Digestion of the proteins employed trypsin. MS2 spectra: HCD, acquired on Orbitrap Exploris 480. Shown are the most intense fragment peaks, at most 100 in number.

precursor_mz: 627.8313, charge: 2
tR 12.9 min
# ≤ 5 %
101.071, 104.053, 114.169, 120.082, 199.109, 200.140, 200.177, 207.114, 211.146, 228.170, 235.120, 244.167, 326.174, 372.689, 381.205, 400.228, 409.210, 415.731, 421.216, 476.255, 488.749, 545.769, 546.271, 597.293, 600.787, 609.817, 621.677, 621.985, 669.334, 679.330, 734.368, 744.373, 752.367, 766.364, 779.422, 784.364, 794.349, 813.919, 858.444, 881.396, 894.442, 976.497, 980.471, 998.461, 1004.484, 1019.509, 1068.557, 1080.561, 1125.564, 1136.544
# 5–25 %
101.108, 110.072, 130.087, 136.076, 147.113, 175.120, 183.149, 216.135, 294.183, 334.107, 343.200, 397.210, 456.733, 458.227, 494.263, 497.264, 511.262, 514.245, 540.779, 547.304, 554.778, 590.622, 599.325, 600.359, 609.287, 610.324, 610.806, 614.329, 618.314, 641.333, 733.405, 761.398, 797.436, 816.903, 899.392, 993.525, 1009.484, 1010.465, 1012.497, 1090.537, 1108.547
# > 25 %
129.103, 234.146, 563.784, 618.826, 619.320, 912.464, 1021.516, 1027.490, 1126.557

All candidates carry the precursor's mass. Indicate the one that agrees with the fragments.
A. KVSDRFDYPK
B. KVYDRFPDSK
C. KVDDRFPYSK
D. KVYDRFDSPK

Select C (KVDDRFPYSK).

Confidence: very strong
Assignments: a_1 (101.108); Imm-F (120.082); y_1-18 (129.103); y_1-17 (130.087); Imm-Y (136.076); y_1 (147.113); a_2 (200.177); b_2-17 (211.146); y_2-18 (216.135); b_2 (228.170); y_2 (234.146); b_3-17 (326.174); b_3 (343.200); b_6-17^2 (372.689); b_6^2 (381.205); y_3 (397.210); b_7-17^2 (421.216); y_7^2 (456.733); b_4 (458.227); y_4-18 (476.255); y_4 (494.263); b_8^2 (511.262); y_8^2 (514.245); b_9-18^2 (545.769); b_9-18^2+i (546.271); b_9^2 (554.778); y_9^2 (563.784); b_5 (614.329); precursor-18^2 (618.826); precursor-17^2 (619.320); y_5 (641.333); a_6 (733.405); b_6-17 (744.373); b_6 (761.398); y_6-18 (779.422); y_6 (797.436); b_7 (858.444); y_7 (912.464); a_8 (993.525); b_8-17 (1004.484); y_8-18 (1009.484); y_8-17 (1010.465); b_8 (1021.516); y_8 (1027.490); a_9 (1080.561); b_9-18 (1090.537); b_9 (1108.547); y_9 (1126.557)